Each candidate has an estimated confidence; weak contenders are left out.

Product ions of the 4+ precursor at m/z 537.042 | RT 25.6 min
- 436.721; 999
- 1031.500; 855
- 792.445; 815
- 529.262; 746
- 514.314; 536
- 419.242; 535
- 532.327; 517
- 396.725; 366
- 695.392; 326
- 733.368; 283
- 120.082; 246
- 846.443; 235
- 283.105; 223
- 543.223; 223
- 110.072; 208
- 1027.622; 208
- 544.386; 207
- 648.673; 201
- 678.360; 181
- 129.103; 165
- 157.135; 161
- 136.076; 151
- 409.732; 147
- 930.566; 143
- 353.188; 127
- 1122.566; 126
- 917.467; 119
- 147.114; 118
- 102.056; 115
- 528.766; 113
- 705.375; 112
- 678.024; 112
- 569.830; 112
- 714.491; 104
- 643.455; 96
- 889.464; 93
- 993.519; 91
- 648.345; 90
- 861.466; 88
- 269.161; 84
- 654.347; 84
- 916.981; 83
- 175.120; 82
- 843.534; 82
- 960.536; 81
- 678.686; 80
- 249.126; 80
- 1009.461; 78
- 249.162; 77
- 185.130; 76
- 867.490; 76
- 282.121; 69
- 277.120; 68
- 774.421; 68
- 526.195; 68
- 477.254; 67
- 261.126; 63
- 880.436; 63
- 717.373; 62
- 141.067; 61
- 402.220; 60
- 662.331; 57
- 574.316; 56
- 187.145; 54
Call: LAQEEGERLLHLEETLHK [uncertain, 60%]
Peak annotations: E immonium = 102.056, H immonium = 110.072, y1-H2O = 129.103, y1 = 147.114, a2 = 157.135, b2 = 185.130, y16^3 = 654.347, y17^3 = 678.024, y17^3 M+1 = 678.360, b12^2 = 695.392, y15^2 = 916.981

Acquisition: The sample was prepared from Acididesulfobacillus acetoxydans. Sample details: strain: DSM 29876; material: cells; medium: anoxic basal medium with glycerol and yeast extract; time: mid-exponential phase; treatment: nitrate as electron acceptor (20 mM nitrate). Proteolytic enzyme: trypsin. MS2 spectra: HCD, acquired on Orbitrap Exploris 480.